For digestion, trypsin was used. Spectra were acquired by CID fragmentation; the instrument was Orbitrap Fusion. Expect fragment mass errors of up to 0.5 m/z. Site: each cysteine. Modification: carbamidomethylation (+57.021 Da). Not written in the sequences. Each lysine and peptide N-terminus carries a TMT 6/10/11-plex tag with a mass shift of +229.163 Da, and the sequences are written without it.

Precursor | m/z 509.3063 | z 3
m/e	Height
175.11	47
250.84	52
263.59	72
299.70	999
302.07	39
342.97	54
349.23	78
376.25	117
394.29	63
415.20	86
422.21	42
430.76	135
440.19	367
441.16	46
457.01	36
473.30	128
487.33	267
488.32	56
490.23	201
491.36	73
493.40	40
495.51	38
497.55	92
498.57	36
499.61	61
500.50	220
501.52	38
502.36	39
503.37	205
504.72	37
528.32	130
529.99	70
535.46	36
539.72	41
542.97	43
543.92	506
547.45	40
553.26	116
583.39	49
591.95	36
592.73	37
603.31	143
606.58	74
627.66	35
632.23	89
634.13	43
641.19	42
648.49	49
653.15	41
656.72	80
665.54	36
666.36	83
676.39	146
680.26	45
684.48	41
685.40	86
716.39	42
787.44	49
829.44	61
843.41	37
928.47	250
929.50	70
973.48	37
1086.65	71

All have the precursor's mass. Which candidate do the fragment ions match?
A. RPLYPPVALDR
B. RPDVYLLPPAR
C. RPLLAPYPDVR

Select B (RPDVYLLPPAR).

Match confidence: 0.99
Fragment ions:
y1 175.11
b3^2 299.70
y7^2 415.20
b5^2 430.76
y4 440.19
y4 13C 441.16
b6^2 487.33
precursor-H2O^3 503.37
b7^2 543.92
y5 553.26
b9-H2O^2 or b9-NH3^2 632.23
y6 666.36
b10^2 676.39
y7 829.44
y8 928.47
y8 13C 929.50
b6 973.48
b7 1086.65